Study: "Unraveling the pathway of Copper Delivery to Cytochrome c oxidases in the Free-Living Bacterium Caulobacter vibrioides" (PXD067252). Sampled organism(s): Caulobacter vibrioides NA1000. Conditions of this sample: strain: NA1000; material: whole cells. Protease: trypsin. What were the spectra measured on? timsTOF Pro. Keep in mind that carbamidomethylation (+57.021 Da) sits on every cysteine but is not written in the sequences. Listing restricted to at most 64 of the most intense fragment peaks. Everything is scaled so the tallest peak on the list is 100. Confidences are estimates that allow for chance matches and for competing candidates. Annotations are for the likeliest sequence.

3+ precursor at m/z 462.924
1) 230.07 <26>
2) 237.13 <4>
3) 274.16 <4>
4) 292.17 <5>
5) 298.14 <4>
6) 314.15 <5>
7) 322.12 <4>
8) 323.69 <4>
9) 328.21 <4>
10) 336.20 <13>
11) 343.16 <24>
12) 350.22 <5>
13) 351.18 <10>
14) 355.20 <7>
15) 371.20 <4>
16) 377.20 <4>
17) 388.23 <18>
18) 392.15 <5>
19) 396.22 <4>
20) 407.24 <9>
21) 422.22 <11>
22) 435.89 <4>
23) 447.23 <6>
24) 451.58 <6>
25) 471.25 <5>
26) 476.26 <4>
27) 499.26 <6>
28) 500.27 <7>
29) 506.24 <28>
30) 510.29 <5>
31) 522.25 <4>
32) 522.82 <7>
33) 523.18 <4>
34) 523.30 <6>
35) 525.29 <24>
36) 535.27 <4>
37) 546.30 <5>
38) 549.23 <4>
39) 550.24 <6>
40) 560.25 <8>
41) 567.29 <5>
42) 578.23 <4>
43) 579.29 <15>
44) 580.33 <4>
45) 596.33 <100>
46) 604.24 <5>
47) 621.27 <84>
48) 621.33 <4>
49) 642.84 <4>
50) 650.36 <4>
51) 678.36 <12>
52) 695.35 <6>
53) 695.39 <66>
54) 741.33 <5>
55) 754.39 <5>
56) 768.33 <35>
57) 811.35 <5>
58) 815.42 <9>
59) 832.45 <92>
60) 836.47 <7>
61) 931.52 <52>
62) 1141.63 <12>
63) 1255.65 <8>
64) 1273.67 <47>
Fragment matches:
y3 +NVR 388.23
y4 +H 525.29
y5 +A 596.33
y6 +V 695.39
y7 +H 832.45
y8 +V 931.52
y9 2+ +L 522.82
y11 +DN 1273.67
b3 +IDN 343.16
b7 2+ 396.22
b9 2+ +AH 500.27
y3-NH3 371.20
y5-NH3 579.29
y7-NH3 815.42
y10-NH3 1141.63
y11-H2O 1255.65
DN internal 230.07
VH internal 237.13
VHV internal 336.20
LVH internal 350.22
HNV internal 351.18
VHVA internal 407.24
Rank 1: IDNLVHVAHNVR (very high)
Theoretical neutral mass: 1385.7528 Da; Matched intensity: 61%; Bond coverage: 8 of 11; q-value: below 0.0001; Source protein: UDP-3-O-acylglucosamine N-acyltransferase (lpxD, B8GWR3); Protein positions: 240-251; Taxon: Caulobacter vibrioides; Neutral mass: 1385.750 Da; Order taken from the database: D2-N3, N10-R12
Probable co-eluting peptide: ASFDEMAR (2+), giving y3 377.20, y4 506.24, y5 621.27, y6 768.33